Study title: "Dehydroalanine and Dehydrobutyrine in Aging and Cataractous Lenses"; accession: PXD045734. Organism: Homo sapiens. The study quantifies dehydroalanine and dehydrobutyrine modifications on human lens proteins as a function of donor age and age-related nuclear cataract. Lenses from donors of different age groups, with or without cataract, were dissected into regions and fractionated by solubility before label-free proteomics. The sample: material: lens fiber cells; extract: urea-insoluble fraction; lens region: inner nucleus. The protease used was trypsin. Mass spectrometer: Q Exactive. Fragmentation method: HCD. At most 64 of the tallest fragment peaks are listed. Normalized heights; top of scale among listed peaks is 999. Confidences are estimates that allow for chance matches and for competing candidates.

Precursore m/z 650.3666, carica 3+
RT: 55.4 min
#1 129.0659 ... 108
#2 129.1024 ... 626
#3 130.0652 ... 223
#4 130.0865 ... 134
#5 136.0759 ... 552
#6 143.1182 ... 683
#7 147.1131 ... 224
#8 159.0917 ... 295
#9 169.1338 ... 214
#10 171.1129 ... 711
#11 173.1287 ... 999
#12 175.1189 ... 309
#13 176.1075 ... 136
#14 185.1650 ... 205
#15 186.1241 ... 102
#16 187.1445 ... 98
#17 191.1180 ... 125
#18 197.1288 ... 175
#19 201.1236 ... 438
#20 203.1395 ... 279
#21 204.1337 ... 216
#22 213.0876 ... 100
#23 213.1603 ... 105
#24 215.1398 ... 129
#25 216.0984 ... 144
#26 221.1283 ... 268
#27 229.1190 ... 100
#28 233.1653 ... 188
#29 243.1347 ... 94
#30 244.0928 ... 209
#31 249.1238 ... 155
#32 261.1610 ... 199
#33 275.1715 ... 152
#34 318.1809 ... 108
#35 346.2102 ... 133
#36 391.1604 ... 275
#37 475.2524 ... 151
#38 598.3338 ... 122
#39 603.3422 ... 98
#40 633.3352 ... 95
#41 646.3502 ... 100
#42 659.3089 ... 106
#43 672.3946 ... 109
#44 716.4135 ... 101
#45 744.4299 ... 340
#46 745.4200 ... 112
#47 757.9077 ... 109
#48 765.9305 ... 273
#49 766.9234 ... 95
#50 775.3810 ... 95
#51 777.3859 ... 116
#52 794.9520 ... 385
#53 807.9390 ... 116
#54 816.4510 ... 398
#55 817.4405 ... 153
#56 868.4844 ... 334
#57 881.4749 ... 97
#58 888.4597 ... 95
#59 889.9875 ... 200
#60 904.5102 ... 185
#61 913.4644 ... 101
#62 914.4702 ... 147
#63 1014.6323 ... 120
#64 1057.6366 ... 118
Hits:
* VAFTGSTEVGKLIK(carb)EAAGK	0.45
* VAFTGSTEVGK(carb)LIKEAAGK	0.25
Localization is not certain.
Neutral mass: 1948.078 Da
Matched peaks under the best match: 147.11 is y1 +K, 204.13 is y2 +G, 275.17 is y3 +A, 346.21 is y4 +A, 475.25 is y5 +E, 646.35 is y6 +K(carb), 1057.64 is y10, 765.93 is y15(2+), 816.45 is y16(2+) +T, 889.99 is y17(2+) +F, 171.11 is b2 +VA, 318.18 is b3 +F, 129.10 is y1-18, 130.09 is y1-17, 186.12 is y2-18, 807.94 is y16-17(2+), 881.47 is y17-17(2+), 143.12 is a2